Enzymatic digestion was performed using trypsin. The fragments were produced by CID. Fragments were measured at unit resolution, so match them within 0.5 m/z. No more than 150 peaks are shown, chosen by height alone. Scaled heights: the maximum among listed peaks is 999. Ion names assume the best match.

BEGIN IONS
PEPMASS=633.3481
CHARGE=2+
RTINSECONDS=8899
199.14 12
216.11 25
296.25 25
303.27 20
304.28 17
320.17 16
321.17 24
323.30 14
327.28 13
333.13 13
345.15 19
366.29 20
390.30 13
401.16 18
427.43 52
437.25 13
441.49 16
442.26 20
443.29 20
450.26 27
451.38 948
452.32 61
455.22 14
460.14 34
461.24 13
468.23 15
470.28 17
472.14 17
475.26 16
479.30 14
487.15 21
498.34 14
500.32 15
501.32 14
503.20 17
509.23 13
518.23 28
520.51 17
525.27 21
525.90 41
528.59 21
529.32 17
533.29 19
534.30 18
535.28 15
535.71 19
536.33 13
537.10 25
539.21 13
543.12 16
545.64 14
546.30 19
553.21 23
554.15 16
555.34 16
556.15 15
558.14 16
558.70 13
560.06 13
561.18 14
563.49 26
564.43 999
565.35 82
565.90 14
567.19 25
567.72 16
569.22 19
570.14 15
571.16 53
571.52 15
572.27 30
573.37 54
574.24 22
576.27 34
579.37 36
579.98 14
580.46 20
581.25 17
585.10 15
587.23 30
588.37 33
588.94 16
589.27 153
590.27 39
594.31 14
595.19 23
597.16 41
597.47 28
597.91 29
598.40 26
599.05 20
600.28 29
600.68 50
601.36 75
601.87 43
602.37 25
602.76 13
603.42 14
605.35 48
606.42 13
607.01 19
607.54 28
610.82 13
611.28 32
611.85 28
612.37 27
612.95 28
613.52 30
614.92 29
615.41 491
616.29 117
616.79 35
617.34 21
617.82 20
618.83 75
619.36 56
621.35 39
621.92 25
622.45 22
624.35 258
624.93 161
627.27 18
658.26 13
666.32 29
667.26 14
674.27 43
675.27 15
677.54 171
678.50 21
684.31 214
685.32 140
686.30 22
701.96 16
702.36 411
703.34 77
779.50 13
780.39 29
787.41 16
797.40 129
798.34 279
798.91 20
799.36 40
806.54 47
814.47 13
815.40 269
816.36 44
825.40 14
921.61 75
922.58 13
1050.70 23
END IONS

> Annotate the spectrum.
y2+ (564.43) | y1+ (451.38) | b6+ (702.36) | b7-NH3+ (798.34) | b7+ (815.40) | prec-H2O++ (624.35) | b6-H2O+ (684.31) | y3+ (677.54) | b5+ (589.27) | b7-H2O+ (797.40) | y2+ iso1 (565.35) | b6+ iso1 (703.34) | y5+ (921.61) | y1+ iso1 (452.32) | b5-H2O+ (571.16) | y4+ (806.54) | b7+ iso1 (816.36) | b5+ iso1 (590.27) | b4+ (460.14) | b2+ (216.11) | y6+ (1050.70) | y3+ iso1 (678.50) | b4-NH3+ (443.29) | y5+ iso1 (922.58) | b4+ iso1 (461.24)

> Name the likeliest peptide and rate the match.
NTEDEILK[TMTpro] 99%

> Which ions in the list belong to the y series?
y1, y2, y3, y4, y5 and y6.

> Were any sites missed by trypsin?
No missed cleavages.

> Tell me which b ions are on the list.
b2, b4, b5, b6 and b7.